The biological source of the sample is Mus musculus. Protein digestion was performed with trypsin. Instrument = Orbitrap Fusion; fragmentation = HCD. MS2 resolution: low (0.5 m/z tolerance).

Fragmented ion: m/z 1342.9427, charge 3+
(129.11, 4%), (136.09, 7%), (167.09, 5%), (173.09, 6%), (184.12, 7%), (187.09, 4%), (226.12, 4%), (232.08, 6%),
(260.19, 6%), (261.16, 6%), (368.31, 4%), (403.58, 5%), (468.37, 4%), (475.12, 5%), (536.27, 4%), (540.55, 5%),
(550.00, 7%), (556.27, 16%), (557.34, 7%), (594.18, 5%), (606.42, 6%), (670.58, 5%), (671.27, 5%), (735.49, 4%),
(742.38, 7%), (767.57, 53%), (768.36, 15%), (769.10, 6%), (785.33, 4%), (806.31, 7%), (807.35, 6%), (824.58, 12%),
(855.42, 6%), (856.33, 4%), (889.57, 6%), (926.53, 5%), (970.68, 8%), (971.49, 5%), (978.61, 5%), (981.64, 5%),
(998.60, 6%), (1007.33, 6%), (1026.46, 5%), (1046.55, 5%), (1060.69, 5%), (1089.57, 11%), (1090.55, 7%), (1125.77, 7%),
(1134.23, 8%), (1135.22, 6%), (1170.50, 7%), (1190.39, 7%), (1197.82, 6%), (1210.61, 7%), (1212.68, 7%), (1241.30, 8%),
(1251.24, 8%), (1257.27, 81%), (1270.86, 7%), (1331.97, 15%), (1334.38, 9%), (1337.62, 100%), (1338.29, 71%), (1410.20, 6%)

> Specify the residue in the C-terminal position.
R, that is, arginine.

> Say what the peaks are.
b11+ 1338.29 | y13++ 767.57 | y4+ 556.27 | y14++ 824.58 | y9+ 1089.57 | y16++ 970.68 | y20++ 1134.23 | y4+ M+1 557.34 | y9+ M+1 1090.55 | y6+ 742.38 | immonium Y 136.09 | b2+ 260.19 | a2+ 232.08 | y7+ 855.42 | y5+ 671.27 | b8+ 981.64 | y8+ 926.53 | b12++ 735.49

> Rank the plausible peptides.
QMPYFGEKEVEMYQGAAQYENPPHIYALADSMYR, 99%

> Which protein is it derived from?
Unconventional myosin-Ie (Myo1e, E9Q634), residues 64 to 97.

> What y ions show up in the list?
y4, y5, y6, y7, y8, y9, y13, y14, y16 and y20.

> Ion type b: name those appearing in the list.
b2, b8, b11 and b12.

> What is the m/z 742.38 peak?
The ion y6+ accounts for m/z 742.38: the last 6 residues (ADSMYR), charge 1+.